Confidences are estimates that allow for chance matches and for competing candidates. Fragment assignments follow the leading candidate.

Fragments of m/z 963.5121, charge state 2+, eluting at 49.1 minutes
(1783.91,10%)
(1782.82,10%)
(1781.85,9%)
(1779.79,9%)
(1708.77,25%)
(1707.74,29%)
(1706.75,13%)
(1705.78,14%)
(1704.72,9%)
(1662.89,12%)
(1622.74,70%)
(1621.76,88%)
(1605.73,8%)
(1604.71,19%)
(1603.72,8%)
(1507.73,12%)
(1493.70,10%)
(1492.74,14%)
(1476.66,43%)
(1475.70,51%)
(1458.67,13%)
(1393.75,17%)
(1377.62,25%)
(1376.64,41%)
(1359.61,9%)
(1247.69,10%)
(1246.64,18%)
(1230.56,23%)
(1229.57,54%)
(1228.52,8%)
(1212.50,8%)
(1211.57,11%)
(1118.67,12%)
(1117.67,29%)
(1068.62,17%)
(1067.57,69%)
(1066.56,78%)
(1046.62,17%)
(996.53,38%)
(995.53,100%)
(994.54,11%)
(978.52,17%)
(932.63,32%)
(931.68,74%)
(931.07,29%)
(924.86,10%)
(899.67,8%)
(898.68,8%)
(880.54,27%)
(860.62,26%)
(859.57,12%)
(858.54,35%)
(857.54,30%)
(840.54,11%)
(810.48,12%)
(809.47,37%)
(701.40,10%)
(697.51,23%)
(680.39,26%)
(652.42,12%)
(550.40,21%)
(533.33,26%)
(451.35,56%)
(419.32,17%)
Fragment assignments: 451.35 [y1], 550.40 [y2], 697.51 [y3], 860.62 [y4], 931.68 [y5], 1046.62 [y6], 1117.67 [y7], 1246.64 [y8], 1393.75 [y9], 1507.73 [y10], 419.32 [b1], 533.33 [b2], 680.39 [b3], 809.47 [b4], 880.54 [b5], 995.53 [b6], 1066.56 [b7], 1229.57 [b8], 1376.64 [b9], 1475.70 [b10], 978.52 [b6-NH3], 1211.57 [b8-H2O], 1359.61 [b9-NH3], 1458.67 [b10-NH3], 652.42 [a3], 810.48 [b4 13C], 932.63 [y5 13C], 996.53 [b6 13C], 1118.67 [y7 13C], 1230.56 [b8 13C], 1247.69 [y8 13C], 1377.62 [b9 13C], 1476.66 [b10 13C]
Candidate: [+304.2054]-NNFEADAYFVK[+304.2054]
ID confidence: 0.99
Mods: an iTRAQ 8-plex tag on the N-terminus and an iTRAQ 8-plex tag on K11
Chemical formula: C75[13C]14H132N20[15N]2O25
Calculated monoisotopic mass: 1925.0144 Da
Error: -2.5 ppm
Protein: T-cell immunomodulatory protein (Itfg1, Q8R4E1)
Protein positions: 429-439
Observed mass: 1925.010 Da
Residues the ladder does not order: none

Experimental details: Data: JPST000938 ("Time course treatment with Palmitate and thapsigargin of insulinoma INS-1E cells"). Sample source (organism): Rattus rattus. Proteolysis: trypsin. Run on LTQ Orbitrap Velos, fragmented with CID. Fragments were measured at unit resolution, so match them within 0.5 m/z.